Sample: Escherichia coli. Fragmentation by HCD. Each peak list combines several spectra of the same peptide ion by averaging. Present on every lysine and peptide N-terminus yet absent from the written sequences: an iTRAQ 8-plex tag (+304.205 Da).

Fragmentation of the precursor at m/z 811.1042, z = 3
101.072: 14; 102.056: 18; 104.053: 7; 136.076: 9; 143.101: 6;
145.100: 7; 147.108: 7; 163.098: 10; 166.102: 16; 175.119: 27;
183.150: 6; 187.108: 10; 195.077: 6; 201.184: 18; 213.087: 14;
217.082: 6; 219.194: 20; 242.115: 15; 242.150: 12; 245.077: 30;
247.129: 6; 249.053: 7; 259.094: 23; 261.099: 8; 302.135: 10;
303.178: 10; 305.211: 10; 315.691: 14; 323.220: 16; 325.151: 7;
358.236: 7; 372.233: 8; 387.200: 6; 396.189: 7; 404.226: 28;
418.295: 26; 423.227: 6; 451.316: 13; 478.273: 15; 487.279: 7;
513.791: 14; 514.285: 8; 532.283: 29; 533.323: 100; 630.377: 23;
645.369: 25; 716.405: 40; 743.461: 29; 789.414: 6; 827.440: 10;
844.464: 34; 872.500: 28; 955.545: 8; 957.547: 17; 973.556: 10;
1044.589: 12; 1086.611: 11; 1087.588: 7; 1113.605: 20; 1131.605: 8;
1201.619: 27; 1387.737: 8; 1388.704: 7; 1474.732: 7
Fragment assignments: 101.072 = immonium Q; 102.056 = immonium E; 175.119 = y1+; 187.108 = internal-SV; 213.087 = internal-DP; 217.082 = internal-DE-CO; 242.150 = internal-LQ; 245.077 = internal-DE; 302.135 = internal-ETA; 303.178 = y2+; 305.211 = whole tag; 387.200 = y3-NH3+; 404.226 = y3+; 418.295 = b1+; 532.283 = y4+; 533.323 = b2+; 630.377 = b3+; 645.369 = y5+; 716.405 = y6+; 743.461 = b4+; 827.440 = y7-NH3+; 844.464 = y7+; 872.500 = b5+; 955.545 = b6-H2O+; 957.547 = y8+; 973.556 = b6+; 1044.589 = b7+; 1113.605 = b8-H2O+; 1201.619 = y10+
Peptide: LDPIETASVDELQALQTQR
Certainty: almost certain, 99%
Also possible: -
Modified residues: only the fixed ones | Chemical formula: C97[13C]7H175N28[15N]O37 | Theoretical neutral mass: 2430.2909 Da | Share of listed intensity explained: 65% | Bonds covered: 16 of 18 | Protein: Phenylacetate-coenzyme A ligase (paaK, P76085) | Residues: 7-25 | Residues whose order the peaks leave open: S8-V9, D10-E11